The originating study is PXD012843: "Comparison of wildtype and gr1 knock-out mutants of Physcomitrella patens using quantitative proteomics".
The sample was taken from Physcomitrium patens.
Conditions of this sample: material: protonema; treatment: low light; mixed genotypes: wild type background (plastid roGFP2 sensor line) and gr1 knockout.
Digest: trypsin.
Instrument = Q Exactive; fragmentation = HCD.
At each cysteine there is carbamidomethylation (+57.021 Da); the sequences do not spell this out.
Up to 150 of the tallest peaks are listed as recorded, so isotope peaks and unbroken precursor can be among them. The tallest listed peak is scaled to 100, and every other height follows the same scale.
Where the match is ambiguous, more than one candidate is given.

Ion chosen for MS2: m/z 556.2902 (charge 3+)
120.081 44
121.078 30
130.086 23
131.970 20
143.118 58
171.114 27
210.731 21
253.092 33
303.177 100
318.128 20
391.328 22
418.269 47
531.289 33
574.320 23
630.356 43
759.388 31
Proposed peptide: GILQHDPFEVLDQR, probability 0.90
Modifications: none; Molecular formula: C74H115N21O23; Monoisotopic mass: 1665.8475 Da; Mass error: +0.8 ppm; Share of listed intensity explained: 59%; Bond coverage: 4 of 13; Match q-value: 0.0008; From protein: pyruvate, phosphate dikinase (LOC112282274, A0A2K1KKP9); Organism: Physcomitrium patens; Order not fixed by the main ion series: G1-I2, L3-E9, L11-D12, Q13-R14
Interpreted peaks: 303.177: y2; 531.289: y4; 630.356: y5; 171.114: b2; 143.118: a2; 253.092: int. HD; 120.081: F immonium